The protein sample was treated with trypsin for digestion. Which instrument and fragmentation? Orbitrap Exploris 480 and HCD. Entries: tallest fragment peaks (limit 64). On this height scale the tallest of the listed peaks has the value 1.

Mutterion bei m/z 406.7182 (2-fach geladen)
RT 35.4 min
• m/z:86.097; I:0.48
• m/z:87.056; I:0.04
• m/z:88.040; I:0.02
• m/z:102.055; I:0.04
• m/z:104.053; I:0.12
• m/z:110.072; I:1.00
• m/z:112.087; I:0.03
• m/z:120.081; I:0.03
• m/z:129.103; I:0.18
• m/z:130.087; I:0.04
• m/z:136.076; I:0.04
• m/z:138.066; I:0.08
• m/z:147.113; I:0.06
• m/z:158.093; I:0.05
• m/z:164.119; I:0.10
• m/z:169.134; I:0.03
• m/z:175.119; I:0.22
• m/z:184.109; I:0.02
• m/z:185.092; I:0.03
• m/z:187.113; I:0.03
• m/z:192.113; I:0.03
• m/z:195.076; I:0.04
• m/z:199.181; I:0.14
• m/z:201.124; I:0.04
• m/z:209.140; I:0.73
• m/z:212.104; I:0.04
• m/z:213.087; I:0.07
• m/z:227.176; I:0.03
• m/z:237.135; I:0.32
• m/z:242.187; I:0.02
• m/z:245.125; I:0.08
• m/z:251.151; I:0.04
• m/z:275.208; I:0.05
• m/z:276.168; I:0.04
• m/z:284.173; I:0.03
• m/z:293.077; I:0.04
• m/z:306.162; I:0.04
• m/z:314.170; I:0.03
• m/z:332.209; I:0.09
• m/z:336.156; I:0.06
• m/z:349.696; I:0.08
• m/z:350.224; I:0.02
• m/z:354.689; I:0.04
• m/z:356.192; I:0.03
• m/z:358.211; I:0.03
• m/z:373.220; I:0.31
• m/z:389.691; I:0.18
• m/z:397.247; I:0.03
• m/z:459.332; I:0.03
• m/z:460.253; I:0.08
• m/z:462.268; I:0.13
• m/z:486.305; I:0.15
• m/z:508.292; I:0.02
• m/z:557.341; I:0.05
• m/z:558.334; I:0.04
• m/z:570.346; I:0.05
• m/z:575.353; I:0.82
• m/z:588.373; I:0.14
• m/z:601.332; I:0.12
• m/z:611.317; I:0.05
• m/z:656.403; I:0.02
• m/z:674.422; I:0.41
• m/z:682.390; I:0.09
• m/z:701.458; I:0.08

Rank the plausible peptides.
NPDIPTR
How sure: 99%
Alternative assignments: -

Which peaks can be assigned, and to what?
{"86.10": "immonium L/I", "87.06": "a1", "88.04": "immonium D", "112.09": "immonium R-NH3", "158.09": "y1-NH3", "175.12": "y1", "184.11": "a2", "195.08": "b2-NH3", "212.10": "b2", "276.17": "y2", "349.70": "y6 2+", "356.19": "y3-NH3", "373.22": "y3", "486.31": "y4", "601.33": "y5"}